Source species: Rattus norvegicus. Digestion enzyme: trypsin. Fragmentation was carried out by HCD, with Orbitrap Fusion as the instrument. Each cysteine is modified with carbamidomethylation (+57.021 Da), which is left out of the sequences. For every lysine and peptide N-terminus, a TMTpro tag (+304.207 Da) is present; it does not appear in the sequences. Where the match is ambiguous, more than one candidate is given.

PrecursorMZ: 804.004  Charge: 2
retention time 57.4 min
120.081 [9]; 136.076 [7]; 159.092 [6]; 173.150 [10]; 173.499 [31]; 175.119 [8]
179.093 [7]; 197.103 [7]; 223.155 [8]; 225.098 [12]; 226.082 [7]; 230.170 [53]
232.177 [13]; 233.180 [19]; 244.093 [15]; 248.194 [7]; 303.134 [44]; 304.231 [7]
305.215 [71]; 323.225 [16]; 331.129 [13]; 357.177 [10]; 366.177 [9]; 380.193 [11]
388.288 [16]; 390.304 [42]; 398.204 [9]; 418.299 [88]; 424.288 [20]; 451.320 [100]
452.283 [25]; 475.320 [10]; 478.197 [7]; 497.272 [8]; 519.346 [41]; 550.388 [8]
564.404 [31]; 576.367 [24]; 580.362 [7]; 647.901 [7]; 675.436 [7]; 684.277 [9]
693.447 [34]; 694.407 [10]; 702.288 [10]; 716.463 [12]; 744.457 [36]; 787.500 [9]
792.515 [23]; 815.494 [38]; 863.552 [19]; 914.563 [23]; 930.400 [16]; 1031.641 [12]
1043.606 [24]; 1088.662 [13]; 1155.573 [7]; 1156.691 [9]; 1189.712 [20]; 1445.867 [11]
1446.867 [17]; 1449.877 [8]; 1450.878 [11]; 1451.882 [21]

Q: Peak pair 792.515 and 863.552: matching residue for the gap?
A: Peak-to-peak difference 71.037; matches alanine (A), residue mass 71.037.

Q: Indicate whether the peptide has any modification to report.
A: No, none to report.

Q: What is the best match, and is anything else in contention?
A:
1. LTGPAAVELK (0.99)

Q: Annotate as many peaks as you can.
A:
ion	m/z
y1	451.320
y2	564.404
y3	693.447
y4	792.515
y5	863.552
y7	1031.641
y8	1088.662
y9	1189.712
b1	418.299
b2	519.346
b3	576.367
b5	744.457
b6	815.494
b7	914.563
b8	1043.606
b9	1156.691
y3-H2O	675.436
a1	390.304
a5	716.463
a6	787.500
cleaved tag	305.215

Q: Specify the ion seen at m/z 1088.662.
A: m/z 1088.662: y8, the last 8 residues (GPAAVELK), charge 1+.